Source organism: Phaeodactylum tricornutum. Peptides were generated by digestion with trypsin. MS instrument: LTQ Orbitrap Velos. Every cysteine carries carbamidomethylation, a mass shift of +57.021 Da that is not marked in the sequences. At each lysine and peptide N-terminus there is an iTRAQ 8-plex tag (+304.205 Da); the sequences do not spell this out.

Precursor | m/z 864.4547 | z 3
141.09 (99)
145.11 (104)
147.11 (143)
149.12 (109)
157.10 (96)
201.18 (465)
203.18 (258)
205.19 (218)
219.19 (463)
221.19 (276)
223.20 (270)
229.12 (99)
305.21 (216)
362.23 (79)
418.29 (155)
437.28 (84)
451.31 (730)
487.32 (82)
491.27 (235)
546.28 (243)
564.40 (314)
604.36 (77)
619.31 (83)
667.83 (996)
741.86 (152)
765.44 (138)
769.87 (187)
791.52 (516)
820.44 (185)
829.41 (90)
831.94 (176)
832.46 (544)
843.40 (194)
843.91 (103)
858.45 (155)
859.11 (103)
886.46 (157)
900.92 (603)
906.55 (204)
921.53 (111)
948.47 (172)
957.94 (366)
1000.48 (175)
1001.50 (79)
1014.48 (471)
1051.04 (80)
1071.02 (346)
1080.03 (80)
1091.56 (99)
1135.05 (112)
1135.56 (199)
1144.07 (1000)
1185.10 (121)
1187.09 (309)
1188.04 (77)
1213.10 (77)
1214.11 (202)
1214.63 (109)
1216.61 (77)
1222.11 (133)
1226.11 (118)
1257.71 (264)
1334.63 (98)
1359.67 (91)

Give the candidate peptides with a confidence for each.
1. GELTDRDAGDFGFDGGLLK (firm, 99%)

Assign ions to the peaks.
305.21 (whole tag), 362.23 (b1+), 451.31 (y1+), 491.27 (b2+), 546.28 (b7++), 564.40 (y2+), 604.36 (b3+), 667.83 (b10++), 769.87 (b12++), 791.52 (y5+), 820.44 (b5+), 843.40 (b13++), 858.45 (precursor-H2O+++), 886.46 (y14++), 900.92 (b14++), 906.55 (y6+), 957.94 (b16++), 1014.48 (b17++), 1051.04 (y17++), 1071.02 (b18++), 1091.56 (b7+), 1257.71 (y9+), 1334.63 (b10+)

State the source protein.
Protein fucoxanthin chl a/c protein (Lhcr11, B7GAS4), residues 184 to 202.

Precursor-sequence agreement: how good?
Expected m/z 864.4569; deviation -2.5 ppm.

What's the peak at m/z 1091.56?
That peak, m/z 1091.56, is b7+: the first 7 residues (GELTDRD), charge 1+.